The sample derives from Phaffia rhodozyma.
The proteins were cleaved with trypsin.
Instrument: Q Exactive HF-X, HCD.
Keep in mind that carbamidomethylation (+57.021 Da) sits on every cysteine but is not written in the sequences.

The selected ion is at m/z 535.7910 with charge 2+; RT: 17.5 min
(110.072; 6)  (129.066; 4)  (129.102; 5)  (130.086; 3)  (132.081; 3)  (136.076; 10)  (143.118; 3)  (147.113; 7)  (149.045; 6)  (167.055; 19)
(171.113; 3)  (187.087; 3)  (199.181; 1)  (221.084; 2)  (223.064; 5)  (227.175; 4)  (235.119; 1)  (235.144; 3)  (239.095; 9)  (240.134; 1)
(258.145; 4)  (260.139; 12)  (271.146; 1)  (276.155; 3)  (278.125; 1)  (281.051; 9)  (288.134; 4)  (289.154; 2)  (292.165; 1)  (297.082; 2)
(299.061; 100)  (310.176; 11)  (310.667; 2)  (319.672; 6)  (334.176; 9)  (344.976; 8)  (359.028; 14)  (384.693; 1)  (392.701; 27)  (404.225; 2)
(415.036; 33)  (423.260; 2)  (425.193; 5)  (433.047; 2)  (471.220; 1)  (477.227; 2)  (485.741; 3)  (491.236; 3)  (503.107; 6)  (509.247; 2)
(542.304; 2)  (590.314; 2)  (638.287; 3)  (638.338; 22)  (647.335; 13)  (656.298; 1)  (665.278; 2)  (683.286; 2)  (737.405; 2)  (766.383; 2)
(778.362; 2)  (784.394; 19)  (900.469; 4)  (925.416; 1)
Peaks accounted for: [(404.23, "y4+"), (271.15, "y5++ +H"), (638.34, "y6+ +P"), (319.67, "y6++"), (737.41, "y7+ +V"), (900.47, "y8+ +Y"), (171.11, "b2+ +AV"), (334.18, "b3+ +Y"), (310.67, "y6-H2O++"), (143.12, "a2+"), (110.07, "imm(H)"), (136.08, "imm(Y)")]
Leading candidate: AVYVPHTAGR
Reliability: 75%
Other candidates: none of these, probability 25%
Observed mass: 1069.567 Da